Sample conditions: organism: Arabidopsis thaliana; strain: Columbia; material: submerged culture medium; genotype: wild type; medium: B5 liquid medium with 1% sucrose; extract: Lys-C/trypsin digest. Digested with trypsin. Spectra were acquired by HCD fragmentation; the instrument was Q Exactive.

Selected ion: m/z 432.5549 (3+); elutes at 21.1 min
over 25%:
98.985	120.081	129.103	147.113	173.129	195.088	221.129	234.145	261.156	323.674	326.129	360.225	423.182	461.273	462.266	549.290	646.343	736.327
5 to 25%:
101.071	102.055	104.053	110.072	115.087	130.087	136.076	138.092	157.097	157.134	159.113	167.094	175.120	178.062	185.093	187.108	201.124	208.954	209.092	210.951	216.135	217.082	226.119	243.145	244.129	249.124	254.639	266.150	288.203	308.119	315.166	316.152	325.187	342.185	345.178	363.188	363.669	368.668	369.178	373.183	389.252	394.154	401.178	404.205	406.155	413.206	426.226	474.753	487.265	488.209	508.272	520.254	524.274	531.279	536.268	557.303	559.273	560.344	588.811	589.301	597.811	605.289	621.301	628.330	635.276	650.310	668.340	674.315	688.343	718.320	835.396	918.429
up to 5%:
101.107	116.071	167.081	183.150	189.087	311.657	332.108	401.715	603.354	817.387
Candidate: TFRTDDVTVNK, high
Chemical formula: C55H90N16O20; Calculated monoisotopic mass: 1294.6517 Da; Share of listed intensity explained: 40%; Backbone bonds with an ion: 8 of 10; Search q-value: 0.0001; Stretches of unproven order: R3-D5
Assignments:
101.107 K immonium
120.081 F immonium
129.103 y1-18
130.087 y1-17
147.113 y1
221.129 a2
243.145 y2-18
244.129 y2-17
249.124 b2
261.156 y2
315.166 int. TVN
316.152 int. DVT
332.108 int. TDD
360.225 y3
368.668 b6^2+
373.183 int. RTD
461.273 y4
488.209 int. RTDD
520.254 int. FRTD
524.274 y9^2+
560.344 y5
588.811 y10-18^2+
589.301 y10-17^2+
597.811 y10^2+
621.301 b5
718.320 b6-18
736.327 b6
817.387 b7-18
835.396 b7
918.429 b8-18